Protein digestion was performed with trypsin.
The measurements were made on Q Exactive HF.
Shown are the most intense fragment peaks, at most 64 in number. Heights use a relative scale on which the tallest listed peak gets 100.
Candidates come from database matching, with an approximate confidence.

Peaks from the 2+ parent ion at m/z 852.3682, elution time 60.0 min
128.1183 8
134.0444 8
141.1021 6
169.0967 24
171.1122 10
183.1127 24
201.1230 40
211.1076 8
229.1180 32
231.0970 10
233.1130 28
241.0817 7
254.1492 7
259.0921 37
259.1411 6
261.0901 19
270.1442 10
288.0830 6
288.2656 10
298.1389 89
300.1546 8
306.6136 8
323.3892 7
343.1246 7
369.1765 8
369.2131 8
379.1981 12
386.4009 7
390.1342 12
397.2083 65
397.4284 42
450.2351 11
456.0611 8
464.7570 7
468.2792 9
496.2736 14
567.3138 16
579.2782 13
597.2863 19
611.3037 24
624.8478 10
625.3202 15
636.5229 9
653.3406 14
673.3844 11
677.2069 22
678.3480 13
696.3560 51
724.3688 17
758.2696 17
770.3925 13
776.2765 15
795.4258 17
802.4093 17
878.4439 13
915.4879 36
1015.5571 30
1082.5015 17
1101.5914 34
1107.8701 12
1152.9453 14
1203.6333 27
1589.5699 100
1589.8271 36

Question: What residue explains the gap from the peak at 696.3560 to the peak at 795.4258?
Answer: The gap equals 99.0698 and corresponds to valine (V), which has a residue mass of 99.0684.

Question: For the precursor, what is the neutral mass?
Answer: Take the m/z, subtract 1.00728, multiply what remains by 2, and you get 1702.722 Da.

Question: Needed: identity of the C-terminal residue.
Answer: Aspartate (D).

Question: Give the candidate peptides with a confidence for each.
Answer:
  EVAPAEVVDDGMEEVD (prob. 0.99)

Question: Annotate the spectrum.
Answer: 134.0444 = y_1; 201.1230 = a_2; 211.1076 = b_2-H2O; 229.1180 = b_2; 233.1130 = y_2; 288.0830 = int(DDG); 298.1389 = int(PAE); 300.1546 = b_3; 369.1765 = int(APAE); 369.2131 = a_4; 379.1981 = b_4-H2O; 390.1342 = int(MEE); 397.2083 = b_4; 450.2351 = b_5-H2O; 496.2736 = int(PAEVV); 579.2782 = b_6-H2O; 597.2863 = b_6; 611.3037 = int(PAEVVD); 678.3480 = b_7-H2O; 696.3560 = b_7; 776.2765 = y_7-H2O; 795.4258 = b_8; 1082.5015 = b_11

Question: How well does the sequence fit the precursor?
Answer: The calculated m/z comes out at 852.3695, for an error of -1.5 ppm.